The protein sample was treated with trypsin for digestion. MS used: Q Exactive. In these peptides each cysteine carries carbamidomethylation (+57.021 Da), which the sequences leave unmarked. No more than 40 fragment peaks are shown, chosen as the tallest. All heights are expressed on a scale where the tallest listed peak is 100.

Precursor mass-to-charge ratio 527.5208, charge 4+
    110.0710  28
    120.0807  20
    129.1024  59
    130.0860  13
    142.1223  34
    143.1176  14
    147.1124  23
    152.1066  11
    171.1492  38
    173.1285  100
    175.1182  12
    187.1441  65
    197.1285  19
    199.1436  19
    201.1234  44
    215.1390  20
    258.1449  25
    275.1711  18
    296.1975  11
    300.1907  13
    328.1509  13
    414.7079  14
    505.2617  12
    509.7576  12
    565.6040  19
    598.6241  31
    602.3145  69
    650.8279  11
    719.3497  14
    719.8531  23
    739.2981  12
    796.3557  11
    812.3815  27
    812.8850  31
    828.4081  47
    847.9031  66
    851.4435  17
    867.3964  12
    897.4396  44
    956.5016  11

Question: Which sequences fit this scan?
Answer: ITVVAGEHNTEKPEPTEQK
Estimated probability: 0.99

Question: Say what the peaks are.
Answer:
Imm-H: 110.0710
y1-H2O: 129.1024
y1-NH3: 130.0860
y1: 147.1124
VV-CO internal: 171.1492
TV-CO internal: 173.1285
a2: 187.1441
b2-H2O: 197.1285
VV internal: 199.1436
TV internal: 201.1234
b2: 215.1390
y2-NH3: 258.1449
y2: 275.1711
b3-H2O: 296.1975
TVV internal: 300.1907
EPT internal: 328.1509
y7^2+: 414.7079
y4: 505.2617
y15^3+: 565.6040
y16^3+: 598.6241
y5: 602.3145
y11^2+: 650.8279
y12^2+: 719.3497
y12^2+ M+1: 719.8531
y14^2+: 812.3815
y14^2+ M+1: 812.8850
y7: 828.4081
y15^2+: 847.9031
y16^2+: 897.4396
y8: 956.5016

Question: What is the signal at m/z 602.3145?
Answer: Assignment for m/z 602.3145: y5, i.e. the last 5 residues (PTEQK), charge 1+.

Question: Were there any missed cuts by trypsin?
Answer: Zero missed sites.

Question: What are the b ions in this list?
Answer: b2.

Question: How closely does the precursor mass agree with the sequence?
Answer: Taking 527.5221 as the calculated m/z, the error equals -2.5 ppm.